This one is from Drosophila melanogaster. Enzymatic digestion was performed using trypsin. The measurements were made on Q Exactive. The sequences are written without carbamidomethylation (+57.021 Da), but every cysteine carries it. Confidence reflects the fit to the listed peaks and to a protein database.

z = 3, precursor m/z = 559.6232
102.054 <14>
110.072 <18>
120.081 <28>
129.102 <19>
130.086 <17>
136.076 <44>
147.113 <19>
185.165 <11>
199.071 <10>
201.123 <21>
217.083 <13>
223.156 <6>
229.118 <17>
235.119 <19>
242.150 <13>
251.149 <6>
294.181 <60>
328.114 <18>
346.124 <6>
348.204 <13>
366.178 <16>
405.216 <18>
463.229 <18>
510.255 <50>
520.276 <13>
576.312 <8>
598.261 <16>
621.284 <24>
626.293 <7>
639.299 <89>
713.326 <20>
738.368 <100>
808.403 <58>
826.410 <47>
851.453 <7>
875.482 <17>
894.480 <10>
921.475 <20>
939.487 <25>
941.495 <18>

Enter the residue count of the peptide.
It has 14 residues.

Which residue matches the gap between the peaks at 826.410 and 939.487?
The difference is 113.077, which corresponds to leucine or isoleucine (L/I), residue mass 113.084.

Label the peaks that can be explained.
y1 +K = 147.113, y2 +F = 294.181, y4 +SE = 510.255, y5 +E = 639.299, y6 +V = 738.368, y7 +L = 851.453, b3 +LPH = 348.204, b5 +ID = 576.312, b7 +YS = 826.410, b8 +L = 939.487, y1-H2O = 129.102, y1-NH3 = 130.086, y3-H2O = 405.216, y5-H2O = 621.284, b7-H2O = 808.403, b8-H2O = 921.475, internal ES-H2O = 199.071, internal SL = 201.123, internal ES = 217.083, internal HI-CO = 223.156, internal ID = 229.118, internal PH = 235.119, internal HI = 251.149, internal ESE-H2O = 328.114, internal ESE = 346.124, internal HID = 366.178, internal PHID = 463.229, internal PHIDY = 626.293, internal PHIDYS = 713.326, imm(E) = 102.054, imm(H) = 110.072, imm(F) = 120.081, imm(Y) = 136.076

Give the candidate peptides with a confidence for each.
LPHIDYSLVESEFK, probability 99%